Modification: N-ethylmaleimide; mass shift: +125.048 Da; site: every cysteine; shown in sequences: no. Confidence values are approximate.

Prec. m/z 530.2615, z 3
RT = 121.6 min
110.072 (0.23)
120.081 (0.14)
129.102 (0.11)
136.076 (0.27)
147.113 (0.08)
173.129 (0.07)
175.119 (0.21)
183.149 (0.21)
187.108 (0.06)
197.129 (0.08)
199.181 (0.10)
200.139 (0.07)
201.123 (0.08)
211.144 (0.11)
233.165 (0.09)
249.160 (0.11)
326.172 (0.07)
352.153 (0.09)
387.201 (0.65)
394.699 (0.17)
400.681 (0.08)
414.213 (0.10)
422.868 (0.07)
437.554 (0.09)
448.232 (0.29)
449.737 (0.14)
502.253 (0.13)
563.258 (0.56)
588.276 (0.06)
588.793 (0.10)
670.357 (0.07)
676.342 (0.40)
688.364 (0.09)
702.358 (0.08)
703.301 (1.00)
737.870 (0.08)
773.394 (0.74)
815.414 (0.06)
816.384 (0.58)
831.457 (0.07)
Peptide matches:
1. TNRTDDLPLDWSR - 99%
Chemical formula: C67H105N21O24
Precursor mass error: -0.9 ppm
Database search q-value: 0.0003
Protein match: Nucleolar pre-ribosomal-associated protein 1 (Dmel\CG12499, Q9VD07)
Position in protein: 1380-1392
Taxon: Drosophila melanogaster
Observed mass: 1587.763 Da
Order not shown by the fragments: T1-D5, W11-S12
Matched peaks: 175.119 is y1+; 183.149 is int(LP-CO); 211.144 is int(LP); 326.172 is int(DLP); 352.153 is b6++; 387.201 is y6++; 448.232 is y3+; 563.258 is y4+; 588.276 is b5+; 676.342 is y5+; 703.301 is b6+; 773.394 is y6+; 816.384 is b7+

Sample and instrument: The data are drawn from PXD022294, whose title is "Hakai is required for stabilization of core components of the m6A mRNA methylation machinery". This one is from Drosophila melanogaster. Conditions of this sample: strain: S2R+; material: cells; genotype: control knockdown (lacZ dsRNA). The peptides result from digestion with trypsin. Instrument: Q Exactive Plus; fragmentation: HCD.